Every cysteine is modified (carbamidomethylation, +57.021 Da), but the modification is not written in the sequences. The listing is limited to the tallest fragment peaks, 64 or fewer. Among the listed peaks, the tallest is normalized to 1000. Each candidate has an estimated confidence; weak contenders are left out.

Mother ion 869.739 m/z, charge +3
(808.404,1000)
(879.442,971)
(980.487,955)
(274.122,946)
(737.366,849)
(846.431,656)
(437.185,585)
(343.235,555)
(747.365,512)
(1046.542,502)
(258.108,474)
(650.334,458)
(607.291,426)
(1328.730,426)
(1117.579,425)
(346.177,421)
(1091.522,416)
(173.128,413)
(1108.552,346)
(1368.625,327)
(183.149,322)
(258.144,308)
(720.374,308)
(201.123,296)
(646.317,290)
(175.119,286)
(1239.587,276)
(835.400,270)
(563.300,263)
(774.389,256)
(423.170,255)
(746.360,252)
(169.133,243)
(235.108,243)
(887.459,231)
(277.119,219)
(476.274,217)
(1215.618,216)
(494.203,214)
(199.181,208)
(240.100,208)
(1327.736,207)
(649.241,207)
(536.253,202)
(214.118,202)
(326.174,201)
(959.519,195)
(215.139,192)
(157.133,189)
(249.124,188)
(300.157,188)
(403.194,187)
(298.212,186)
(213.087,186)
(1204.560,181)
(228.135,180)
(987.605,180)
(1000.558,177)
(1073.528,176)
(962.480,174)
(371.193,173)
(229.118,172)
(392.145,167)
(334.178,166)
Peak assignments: y4 at 476.274, y5 +S at 563.300, y6 +S at 650.334, y7 +S at 737.366, y8 +A at 808.404, y9 +A at 879.442, y10 +T at 980.487, y11 +Q at 1108.552, b2 +LC at 274.122, b3 +Y at 437.185, b4 +V at 536.253, b5 +A at 607.291, b6 +L at 720.374, b7 +D at 835.400, y2-H2O at 258.144, y10-H2O at 962.480, y11-NH3 at 1091.522, internal-SL-CO at 173.128, internal-SL at 201.123, internal-LD at 229.118, internal-EQ-H2O at 240.100, internal-FE-CO at 249.124, internal-EQ at 258.108, internal-FE at 277.119, internal-ALD at 300.157, internal-YVA at 334.178, internal-DFE at 392.145, internal-CYV at 423.170, internal-CYVA at 494.203
Best hit: LCYVALDFEQEMQTAASSSSLEK
Certainty: 75%
Alternative assignments: LCYVALDFEQEMQTAASSSSIEK - 20%
Leucine and isoleucine cannot be told apart here.
Observed mass: 2606.195 Da

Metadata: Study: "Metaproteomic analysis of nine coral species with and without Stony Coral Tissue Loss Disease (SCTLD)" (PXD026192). Sample conditions: organism: Dichocoenia stokesii; material: coral nubbin (tissue with skeleton). Proteins were digested with trypsin. Mass spectrometer: Orbitrap Fusion Lumos.